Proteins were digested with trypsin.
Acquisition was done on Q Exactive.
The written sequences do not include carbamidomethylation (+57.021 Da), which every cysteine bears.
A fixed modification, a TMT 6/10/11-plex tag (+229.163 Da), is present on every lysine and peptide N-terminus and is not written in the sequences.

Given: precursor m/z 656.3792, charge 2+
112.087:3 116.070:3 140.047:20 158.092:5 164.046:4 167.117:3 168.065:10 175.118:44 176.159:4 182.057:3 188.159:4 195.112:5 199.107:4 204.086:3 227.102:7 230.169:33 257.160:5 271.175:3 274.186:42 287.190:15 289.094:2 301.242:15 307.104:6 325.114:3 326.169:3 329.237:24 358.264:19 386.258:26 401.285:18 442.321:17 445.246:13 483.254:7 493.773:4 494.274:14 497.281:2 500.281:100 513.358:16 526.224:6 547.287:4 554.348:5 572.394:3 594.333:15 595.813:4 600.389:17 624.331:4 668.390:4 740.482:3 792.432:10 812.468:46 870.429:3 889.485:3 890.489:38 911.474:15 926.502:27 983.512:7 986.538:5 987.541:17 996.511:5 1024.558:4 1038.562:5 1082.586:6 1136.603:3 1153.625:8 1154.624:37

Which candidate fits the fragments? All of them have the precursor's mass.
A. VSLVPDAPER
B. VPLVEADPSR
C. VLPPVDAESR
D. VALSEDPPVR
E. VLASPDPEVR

Selected: E, VLASPDPEVR.

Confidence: confident
Matched peaks: y4 = 500.281, b6 = 812.468, y1 = 175.118, y2 = 274.186, tag ion = 230.169, b1 = 329.237, b2 = 442.321, b4 = 600.389, b3 = 513.358, a1 = 301.242, y4-NH3 = 483.254, y9 = 983.512, int PE = 227.102, y1-NH3 = 158.092, y2-NH3 = 257.160, b8 = 1038.562, int PE-CO = 199.107, y8 = 870.429, int PEV = 326.169, imm R-NH3 = 112.087, a4 = 572.394